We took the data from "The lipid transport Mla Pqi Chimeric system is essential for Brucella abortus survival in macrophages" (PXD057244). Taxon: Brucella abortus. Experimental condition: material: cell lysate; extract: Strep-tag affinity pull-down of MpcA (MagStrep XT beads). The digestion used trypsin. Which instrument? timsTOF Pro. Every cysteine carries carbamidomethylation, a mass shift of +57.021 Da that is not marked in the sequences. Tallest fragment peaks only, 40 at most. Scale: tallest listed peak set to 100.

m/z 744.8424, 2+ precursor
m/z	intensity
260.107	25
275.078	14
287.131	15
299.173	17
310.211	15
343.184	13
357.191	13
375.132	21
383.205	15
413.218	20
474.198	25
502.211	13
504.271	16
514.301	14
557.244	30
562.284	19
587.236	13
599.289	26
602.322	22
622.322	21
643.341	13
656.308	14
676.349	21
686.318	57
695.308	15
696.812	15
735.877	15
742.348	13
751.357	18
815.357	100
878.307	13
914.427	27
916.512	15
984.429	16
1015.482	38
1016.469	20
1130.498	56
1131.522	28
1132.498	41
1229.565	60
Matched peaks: 599.289 [y5] | 686.318 [y6] | 815.357 [y7] | 914.427 [y8] | 1015.482 [y9] | 1130.498 [y10] | 1229.565 [y11] | 695.308 [y12++] | 260.107 [b2] | 474.198 [b4] | 622.322 [y6-CH4SO] | 751.357 [y7-CH4SO] | 557.244 [b5-H2O] | 656.308 [b6-H2O] | 375.132 [CVD internal]
Candidate: VCVDTVESGFM[Oxidation]TK
Reliability: 0.99
Mass error: +4.5 ppm
Share of listed intensity explained: 55%
Cleavages seen: 8 of 12
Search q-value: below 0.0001
Protein match: Isocitrate dehydrogenase [NADP] (BruAb1_1204, Q57CU2)
Species: Brucella abortus
Observed mass: 1487.670 Da
Order not fixed by the main ion series: G9-K13